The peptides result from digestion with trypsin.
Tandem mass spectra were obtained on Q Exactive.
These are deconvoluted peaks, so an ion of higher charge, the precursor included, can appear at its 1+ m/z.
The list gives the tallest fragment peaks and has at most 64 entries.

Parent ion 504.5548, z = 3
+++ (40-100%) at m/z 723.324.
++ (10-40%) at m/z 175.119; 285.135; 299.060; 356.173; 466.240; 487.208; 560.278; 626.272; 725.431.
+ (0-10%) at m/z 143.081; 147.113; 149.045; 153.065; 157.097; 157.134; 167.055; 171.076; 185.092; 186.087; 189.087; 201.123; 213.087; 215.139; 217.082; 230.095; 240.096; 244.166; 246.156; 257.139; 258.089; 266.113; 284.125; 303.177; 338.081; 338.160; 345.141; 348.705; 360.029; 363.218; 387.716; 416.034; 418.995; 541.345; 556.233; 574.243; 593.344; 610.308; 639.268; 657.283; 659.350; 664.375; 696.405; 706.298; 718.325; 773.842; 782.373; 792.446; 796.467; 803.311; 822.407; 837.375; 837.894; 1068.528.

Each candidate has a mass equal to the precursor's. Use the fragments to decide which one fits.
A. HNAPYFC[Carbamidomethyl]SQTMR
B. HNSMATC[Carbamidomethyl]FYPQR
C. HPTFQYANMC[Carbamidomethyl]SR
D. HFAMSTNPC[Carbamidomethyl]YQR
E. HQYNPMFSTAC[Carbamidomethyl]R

It is D, HFAMSTNPC[Carbamidomethyl]YQR. b and y ions that find a matching peak: 1 for A, 2 for B, 2 for C, 10 for D and 1 for E.

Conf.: 0.99
Assigned peaks: ST-H2O internal 171.076, y1 175.119, ST internal 189.087, PC[Carbamidomethyl]-CO internal 230.095, a2 257.139, PC[Carbamidomethyl] internal 258.089, b2 285.135, y2 303.177, b3-H2O 338.160, b3 356.173, y3 466.240, b4 487.208, b5-H2O 556.233, b5 574.243, y4 626.272, b6-H2O 657.283, y5-NH3 706.298, y5 723.324, y6 837.375